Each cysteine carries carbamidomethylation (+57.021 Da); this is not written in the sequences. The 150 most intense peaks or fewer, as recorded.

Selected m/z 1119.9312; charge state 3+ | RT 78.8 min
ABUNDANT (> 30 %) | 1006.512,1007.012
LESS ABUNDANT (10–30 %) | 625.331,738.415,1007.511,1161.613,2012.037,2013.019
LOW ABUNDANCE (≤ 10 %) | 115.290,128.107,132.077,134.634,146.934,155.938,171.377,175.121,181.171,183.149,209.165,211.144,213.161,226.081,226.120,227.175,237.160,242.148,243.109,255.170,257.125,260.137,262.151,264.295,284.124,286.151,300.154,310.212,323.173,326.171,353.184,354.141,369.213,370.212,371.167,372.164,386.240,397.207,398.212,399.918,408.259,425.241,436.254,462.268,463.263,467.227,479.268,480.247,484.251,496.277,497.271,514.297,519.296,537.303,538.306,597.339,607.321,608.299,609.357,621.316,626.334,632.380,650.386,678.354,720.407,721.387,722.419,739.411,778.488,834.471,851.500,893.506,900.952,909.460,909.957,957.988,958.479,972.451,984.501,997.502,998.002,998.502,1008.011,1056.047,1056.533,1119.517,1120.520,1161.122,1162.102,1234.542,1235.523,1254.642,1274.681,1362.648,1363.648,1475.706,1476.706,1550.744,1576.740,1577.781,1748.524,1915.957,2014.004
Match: (ac)-LVNQQLLADPLVPPQLTIKDFYMTDSISR
Match probability: 0.85
Modifications: acetylation on the N-terminus; Calculated monoisotopic mass: 3356.7690 Da; Error: +0.8 ppm; Share of listed intensity explained: 83%; Cleavages seen: 19 of 28
Peaks accounted for:
  128.107 a1
  175.121 y1
  183.149 internal-PL-CO
  211.144 internal-PL
  213.161 internal-LV
  226.120 internal-PQ
  227.175 a2
  237.160 b2-H2O
  242.148 internal-QL
  243.109 internal-NQ
  255.170 b2
  257.125 internal-QQ
  262.151 y2
  284.124 internal-ADP
  300.154 internal-LAD
  310.212 internal-PLV
  323.173 internal-PPQ
  326.171 internal-DPL
  369.213 b3
  370.212 b3 13C
  371.167 internal-NQQ
  397.207 internal-LADP
  398.212 internal-LADP 13C
  425.241 internal-DPLV
  436.254 internal-PPQL
  462.268 y4
  479.268 b4-H2O
  480.247 b4-NH3
  484.251 internal-NQQL
  497.271 b4
  537.303 internal-PPQLT
  538.306 internal-PPQLT 13C
  597.339 a5
  607.321 b5-H2O
  608.299 b5-NH3
  625.331 b5
  626.334 b5 13C
  632.380 internal-PLVPPQ
  650.386 internal-PPQLTI
  678.354 y6
  720.407 b6-H2O
  721.387 b6-NH3
  738.415 b6
  834.471 b7-NH3
  851.500 b7
  900.952 y15-NH3++
  909.460 y15++
  909.957 y15++ 13C
  957.988 y16++
  972.451 y8
  997.502 y17-H2O++
  998.002 y17-H2O++ 13C
  998.502 y17-H2O++ 13C2
  1006.512 y17++
  1007.012 y17++ 13C
  1007.511 y17++ 13C2
  1008.011 y17++ 13C3
  1056.047 y18++
  1161.122 y20++
  1234.542 y10
  1362.648 y11
  1363.648 y11 13C
  1475.706 y12
  1476.706 y12 13C
  2012.037 y17

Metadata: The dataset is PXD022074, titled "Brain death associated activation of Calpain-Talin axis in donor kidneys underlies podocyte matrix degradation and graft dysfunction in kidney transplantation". Species of origin: Homo sapiens. The sample: run type: fraction series; material: kidney cortex biopsy, pooled; fraction: gel slice 09. Digestion protease: trypsin. Instrument of acquisition: Q Exactive HF.